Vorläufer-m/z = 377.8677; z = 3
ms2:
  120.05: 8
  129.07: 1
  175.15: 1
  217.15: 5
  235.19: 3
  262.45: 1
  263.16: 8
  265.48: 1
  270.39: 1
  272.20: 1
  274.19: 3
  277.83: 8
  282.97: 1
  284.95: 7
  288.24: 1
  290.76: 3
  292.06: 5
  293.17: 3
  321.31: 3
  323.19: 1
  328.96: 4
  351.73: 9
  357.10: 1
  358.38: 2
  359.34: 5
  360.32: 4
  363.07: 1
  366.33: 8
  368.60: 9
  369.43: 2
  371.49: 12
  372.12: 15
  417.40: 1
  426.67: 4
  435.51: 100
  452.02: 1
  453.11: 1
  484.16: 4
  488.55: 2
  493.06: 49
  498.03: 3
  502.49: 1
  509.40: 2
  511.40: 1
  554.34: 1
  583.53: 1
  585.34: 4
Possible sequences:
1. FDKRPESPR	very high
Modifications: none
Theoretical neutral mass: 1130.5833 Da
Error: -1.8 ppm
Intensity explained: 66%
Bonds covered: 5 of 8
Stretches of unproven order: P5-E6, S7-R9
Assigned peaks:
y3: 359.34
y5: 585.34
y6++: 371.49
y7++: 435.51
y8++: 493.06
b2: 263.16
b4++: 274.19
a2: 235.19
precursor-H2O+++: 372.12
immonium F: 120.05

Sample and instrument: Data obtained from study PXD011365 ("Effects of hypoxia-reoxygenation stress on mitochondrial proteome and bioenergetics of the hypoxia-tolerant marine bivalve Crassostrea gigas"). Sample from Magallana gigas. Experimental condition: material: gill mitochondria. The enzyme used for digestion was trypsin. Fragmented using CID. Fragment m/z values are accurate only to about 0.5.